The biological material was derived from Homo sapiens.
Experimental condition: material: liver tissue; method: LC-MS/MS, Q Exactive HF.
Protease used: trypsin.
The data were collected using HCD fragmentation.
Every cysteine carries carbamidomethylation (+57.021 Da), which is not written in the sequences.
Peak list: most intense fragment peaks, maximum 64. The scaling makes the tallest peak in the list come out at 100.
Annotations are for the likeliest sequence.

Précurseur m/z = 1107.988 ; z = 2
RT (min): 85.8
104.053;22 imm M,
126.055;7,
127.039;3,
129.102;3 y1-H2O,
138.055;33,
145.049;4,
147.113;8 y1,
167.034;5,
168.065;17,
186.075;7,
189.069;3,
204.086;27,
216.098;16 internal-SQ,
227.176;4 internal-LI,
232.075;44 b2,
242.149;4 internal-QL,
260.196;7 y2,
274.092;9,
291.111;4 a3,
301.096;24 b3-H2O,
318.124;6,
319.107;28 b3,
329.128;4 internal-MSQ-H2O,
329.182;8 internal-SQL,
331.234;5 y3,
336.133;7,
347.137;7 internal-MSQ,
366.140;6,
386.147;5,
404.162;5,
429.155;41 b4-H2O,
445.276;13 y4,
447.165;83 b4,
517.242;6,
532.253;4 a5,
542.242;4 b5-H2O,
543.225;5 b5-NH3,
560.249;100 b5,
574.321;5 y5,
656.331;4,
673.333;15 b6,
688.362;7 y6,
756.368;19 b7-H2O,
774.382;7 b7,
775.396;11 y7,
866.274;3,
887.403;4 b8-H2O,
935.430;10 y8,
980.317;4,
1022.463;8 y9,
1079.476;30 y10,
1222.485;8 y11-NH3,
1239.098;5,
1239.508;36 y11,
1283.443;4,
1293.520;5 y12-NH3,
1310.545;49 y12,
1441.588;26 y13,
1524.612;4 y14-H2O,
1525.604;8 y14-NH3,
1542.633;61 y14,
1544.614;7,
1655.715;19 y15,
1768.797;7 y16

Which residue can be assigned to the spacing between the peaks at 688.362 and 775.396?
The peaks are 87.034 apart, matching serine (S) with residue mass 87.032.

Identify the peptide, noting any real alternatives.
[+43.0058]-GMSQLITMACGSCSNENALK, 0.99